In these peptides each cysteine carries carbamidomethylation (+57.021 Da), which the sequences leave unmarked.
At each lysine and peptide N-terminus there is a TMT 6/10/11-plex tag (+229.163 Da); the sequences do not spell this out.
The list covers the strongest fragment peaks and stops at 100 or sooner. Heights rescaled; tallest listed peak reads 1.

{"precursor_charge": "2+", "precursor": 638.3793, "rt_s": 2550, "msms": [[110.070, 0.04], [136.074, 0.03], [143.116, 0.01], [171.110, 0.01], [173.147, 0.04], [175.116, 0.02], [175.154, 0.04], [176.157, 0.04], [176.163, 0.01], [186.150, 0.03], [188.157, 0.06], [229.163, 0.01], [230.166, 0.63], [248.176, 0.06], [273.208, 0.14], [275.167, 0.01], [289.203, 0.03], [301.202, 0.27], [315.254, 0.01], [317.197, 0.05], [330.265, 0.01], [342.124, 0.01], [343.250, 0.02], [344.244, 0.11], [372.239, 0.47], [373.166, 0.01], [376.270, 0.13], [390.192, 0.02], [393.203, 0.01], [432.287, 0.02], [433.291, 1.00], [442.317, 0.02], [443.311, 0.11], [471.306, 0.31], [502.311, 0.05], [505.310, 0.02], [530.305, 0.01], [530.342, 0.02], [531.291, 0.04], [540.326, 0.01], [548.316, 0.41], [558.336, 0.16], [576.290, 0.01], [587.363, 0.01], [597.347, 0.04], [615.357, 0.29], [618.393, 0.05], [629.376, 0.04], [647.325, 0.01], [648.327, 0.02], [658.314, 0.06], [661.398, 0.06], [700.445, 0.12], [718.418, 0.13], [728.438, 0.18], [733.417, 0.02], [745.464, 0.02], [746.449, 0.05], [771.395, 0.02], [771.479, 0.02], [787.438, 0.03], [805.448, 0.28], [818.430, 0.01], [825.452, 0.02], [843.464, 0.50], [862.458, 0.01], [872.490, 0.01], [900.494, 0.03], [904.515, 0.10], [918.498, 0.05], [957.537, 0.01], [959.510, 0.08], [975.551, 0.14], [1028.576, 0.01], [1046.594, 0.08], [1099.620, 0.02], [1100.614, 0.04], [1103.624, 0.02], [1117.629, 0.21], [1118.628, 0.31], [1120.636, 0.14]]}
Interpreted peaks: 376.270 is y1; 661.398 is y4; 718.418 is y5; 805.448 is y6; 904.515 is y7; 975.551 is y8; 301.202 is b1; 372.239 is b2; 471.306 is b3; 558.336 is b4; 615.357 is b5; 787.438 is y6-18; 957.537 is y8-18; 540.326 is b4-18; 597.347 is b5-18; 273.208 is a1; 344.244 is a2; 443.311 is a3; 530.342 is a4; 587.363 is a5; 629.376 is parent-18^2+; 230.166 is tag ion
First choice: AAVSGDVAK
Confidence: 70%
Other possibilities: AASVGDVAK, probability 5%; something else, probability 25%
Observed mass: 1274.744 Da

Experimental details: Sampled organism(s): Mus musculus. Sample conditions: run type: fraction series; material: striatum; mixed conditions: vehicle + L-dopa and sitagliptin + L-dopa; fraction: fraction 01. Cleaved with trypsin. Peptides were fragmented with HCD and the spectra were recorded on Orbitrap Exploris 240.